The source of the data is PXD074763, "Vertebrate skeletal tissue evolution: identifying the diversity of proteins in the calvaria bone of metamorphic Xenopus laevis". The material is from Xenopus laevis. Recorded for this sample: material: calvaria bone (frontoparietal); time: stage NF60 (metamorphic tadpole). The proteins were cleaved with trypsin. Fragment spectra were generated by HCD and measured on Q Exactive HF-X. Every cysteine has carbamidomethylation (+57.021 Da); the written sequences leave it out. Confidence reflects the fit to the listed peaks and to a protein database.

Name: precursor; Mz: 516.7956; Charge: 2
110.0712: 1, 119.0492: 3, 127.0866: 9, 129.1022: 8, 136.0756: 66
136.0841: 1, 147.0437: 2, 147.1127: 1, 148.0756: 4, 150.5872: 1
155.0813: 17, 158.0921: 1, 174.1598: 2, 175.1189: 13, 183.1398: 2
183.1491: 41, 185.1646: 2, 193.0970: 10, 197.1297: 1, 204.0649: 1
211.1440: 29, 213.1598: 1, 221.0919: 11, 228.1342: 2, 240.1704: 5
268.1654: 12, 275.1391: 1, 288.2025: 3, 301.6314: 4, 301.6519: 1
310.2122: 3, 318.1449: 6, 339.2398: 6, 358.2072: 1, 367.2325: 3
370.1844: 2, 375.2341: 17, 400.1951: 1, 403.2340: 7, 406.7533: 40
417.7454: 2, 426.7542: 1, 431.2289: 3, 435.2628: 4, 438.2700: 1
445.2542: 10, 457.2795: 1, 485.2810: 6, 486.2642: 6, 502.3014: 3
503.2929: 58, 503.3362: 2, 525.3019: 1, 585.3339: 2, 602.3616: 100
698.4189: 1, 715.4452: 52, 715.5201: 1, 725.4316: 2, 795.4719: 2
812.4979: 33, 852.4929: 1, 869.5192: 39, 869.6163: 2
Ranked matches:
#1 YGPLVQSIR, probability 99%
Modifications: none
Elemental formula: C47H77N13O13
Error: +0.3 ppm
Cleavages seen: 8 of 8
Peak assignments: 127.09 -> internal-GP-CO | 136.08 -> imm(Y) | 155.08 -> internal-GP | 158.09 -> y1-NH3 | 175.12 -> y1 | 183.15 -> internal-PL-CO | 185.16 -> internal-LV-CO | 193.10 -> a2 | 211.14 -> internal-PL | 213.16 -> internal-LV | 221.09 -> b2 | 228.13 -> internal-VQ | 268.17 -> internal-GPL | 288.20 -> y2 | 310.21 -> internal-PLV | 318.14 -> b3 | 358.21 -> y3-NH3 | 367.23 -> internal-GPLV | 375.23 -> y3 | 403.23 -> a4 | 406.75 -> y7++ | 426.75 -> y8-NH3++ | 431.23 -> b4 | 435.26 -> y8++ | 438.27 -> internal-PLVQ | 485.28 -> y4-H2O | 486.26 -> y4-NH3 | 503.29 -> y4 | 525.30 -> internal-PLVQS | 585.33 -> y5-NH3 | 602.36 -> y5 | 698.42 -> y6-NH3 | 715.45 -> y6 | 795.47 -> y7-NH3 | 812.50 -> y7 | 852.49 -> y8-NH3 | 869.52 -> y8